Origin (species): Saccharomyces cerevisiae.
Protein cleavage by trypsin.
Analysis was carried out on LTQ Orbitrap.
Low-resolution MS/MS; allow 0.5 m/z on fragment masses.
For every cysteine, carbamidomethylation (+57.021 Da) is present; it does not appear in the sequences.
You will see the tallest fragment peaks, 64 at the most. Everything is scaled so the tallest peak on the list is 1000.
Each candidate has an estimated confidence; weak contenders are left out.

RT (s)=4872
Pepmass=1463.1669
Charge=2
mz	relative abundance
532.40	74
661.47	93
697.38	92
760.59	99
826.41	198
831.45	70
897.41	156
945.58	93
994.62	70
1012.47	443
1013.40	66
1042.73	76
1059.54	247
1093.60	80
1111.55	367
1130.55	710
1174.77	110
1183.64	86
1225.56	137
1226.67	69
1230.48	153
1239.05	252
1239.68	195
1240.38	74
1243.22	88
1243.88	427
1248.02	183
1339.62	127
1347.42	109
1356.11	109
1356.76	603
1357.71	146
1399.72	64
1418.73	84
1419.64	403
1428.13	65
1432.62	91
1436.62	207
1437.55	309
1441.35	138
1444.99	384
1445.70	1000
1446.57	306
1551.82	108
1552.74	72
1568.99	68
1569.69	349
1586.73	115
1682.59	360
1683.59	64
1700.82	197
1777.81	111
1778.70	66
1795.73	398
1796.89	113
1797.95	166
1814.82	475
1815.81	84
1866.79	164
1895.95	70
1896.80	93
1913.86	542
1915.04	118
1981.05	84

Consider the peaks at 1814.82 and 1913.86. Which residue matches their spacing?
The two peaks differ by 99.04; this matches valine (V), residue mass 99.07.

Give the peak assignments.
m/z 661.47: y5
m/z 760.59: y6 +V
m/z 831.45: y7 +A
m/z 945.58: y8 +N
m/z 1059.54: y9 +N
m/z 1130.55: y10 +A
m/z 1356.76: y12 +II
m/z 1586.73: y14 +DD
m/z 1700.82: y15 +N
m/z 1814.82: y16 +N
m/z 1913.86: y17 +V
m/z 1183.64: y21²⁺
m/z 1248.02: y22²⁺ +E
m/z 1356.11: y24²⁺ +TD
m/z 697.38: b6
m/z 826.41: b7 +E
m/z 897.41: b8 +A
m/z 1012.47: b9 +D
m/z 1111.55: b10 +V
m/z 1225.56: b11 +N
m/z 1339.62: b12 +N
m/z 1569.69: b14 +DD
m/z 1682.59: b15 +I
m/z 1795.73: b16 +I
m/z 1866.79: b17 +A
m/z 1981.05: b18 +N
m/z 1895.95: y17-H2O
m/z 1174.77: y21-H2O²⁺
m/z 1239.05: y22-H2O²⁺
m/z 994.62: b9-H2O
m/z 1093.60: b10-H2O
m/z 1436.62: b13-H2O
m/z 1437.55: b13-NH3
m/z 1777.81: b16-H2O
m/z 1013.40: b9 isotope
m/z 1357.71: y12 isotope
m/z 1683.59: b15 isotope
m/z 1815.81: y16 isotope
m/z 1915.04: y17 isotope

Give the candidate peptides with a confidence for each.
{"TLTDEHEADVNNDDIIANNAVEEIDR": "very strong, 99%"}

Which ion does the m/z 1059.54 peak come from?
What appears at m/z 1059.54 is y9, namely the last 9 residues (NNAVEEIDR), charge 1+.

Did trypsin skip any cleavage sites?
Zero.

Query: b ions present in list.
b6, b7, b8, b9, b10, b11, b12, b14, b15, b16, b17 and b18.